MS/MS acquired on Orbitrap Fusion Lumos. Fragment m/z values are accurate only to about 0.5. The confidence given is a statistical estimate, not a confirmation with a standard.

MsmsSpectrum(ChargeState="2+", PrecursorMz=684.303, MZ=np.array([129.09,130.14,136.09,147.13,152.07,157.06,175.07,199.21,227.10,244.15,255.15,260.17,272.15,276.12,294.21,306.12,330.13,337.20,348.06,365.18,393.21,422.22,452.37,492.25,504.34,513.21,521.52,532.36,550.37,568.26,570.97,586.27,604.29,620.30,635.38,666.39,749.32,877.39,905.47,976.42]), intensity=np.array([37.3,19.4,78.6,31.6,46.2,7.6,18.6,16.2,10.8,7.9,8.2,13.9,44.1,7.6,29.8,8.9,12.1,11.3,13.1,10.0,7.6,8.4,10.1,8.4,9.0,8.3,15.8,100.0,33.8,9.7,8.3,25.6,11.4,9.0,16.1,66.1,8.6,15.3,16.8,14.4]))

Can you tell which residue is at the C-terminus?
It is lysine (K).

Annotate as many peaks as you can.
* 147.13 = y1+ +K
* 294.21 = y2+ +F
* 393.21 = y3+ +V
* 521.52 = y5+ +GA
* 570.97 = y10++
* 157.06 = b2+ +VG
* 365.18 = b4+ +AH
* 422.22 = b5+ +G
* 276.12 = y2-H2O+
* 504.34 = y5-NH3+
* 905.47 = y9-H3PO4+
* 620.30 = b7-H3PO4+
* 749.32 = b8-H3PO4+
* 877.39 = b10-H3PO4+
* 976.42 = b11-H3PO4+
* 129.09 = a2+
* 337.20 = a4+

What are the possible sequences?
VGAHGS(ph)EEGAVFK (prob. 0.99)

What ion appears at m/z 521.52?
The identity of the m/z 521.52 peak is y5+: the last 5 residues (GAVFK), charge 1+.

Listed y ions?
y1, y2, y3, y5 and y10.

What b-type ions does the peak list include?
b2, b4 and b5.

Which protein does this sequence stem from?
Cytoskeleton-associated protein 4 (Ckap4, Q8BMK4), residues 362 to 374.